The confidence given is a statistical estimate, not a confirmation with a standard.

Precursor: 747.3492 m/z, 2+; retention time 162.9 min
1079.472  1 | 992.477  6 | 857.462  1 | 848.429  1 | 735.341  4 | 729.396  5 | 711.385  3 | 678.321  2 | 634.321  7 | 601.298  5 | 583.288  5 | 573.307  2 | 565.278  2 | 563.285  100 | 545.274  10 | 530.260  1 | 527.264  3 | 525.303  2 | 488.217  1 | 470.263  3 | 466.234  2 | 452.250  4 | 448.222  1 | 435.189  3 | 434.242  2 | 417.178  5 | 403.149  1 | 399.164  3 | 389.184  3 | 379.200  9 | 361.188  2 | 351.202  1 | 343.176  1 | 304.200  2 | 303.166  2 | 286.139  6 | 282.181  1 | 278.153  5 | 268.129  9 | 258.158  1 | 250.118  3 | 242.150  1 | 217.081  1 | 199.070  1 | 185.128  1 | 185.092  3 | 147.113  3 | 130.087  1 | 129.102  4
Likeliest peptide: DTEGVGSLGPGYEGR
Conf.: probable, 85%
Competing matches: something else (unlikely, 15%)
Modified residues: none | Precursor mass error: +3.0 ppm | Intensity explained: 8% | Bond coverage: 7 of 14 | Organism: Callithrix jacchus | Precursor neutral mass: 1492.684 Da | Termini: one end was not made by the enzyme
Assignments: y3 (361.188), y6 (678.321), y7 (735.341), y8 (848.429), y10 (992.477), b2 (217.081), b4 (403.149), y3-H2O (343.176), b2-H2O (199.070)

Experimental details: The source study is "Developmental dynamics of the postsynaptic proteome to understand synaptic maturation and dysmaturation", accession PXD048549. Species in the dataset: Callithrix jacchus and Mus musculus. Sample details: health: normal; time: adult; extract: postsynaptic density fraction. Protein digestion was performed with trypsin. Fragmentation was carried out by HCD, with Q Exactive HF-X as the instrument.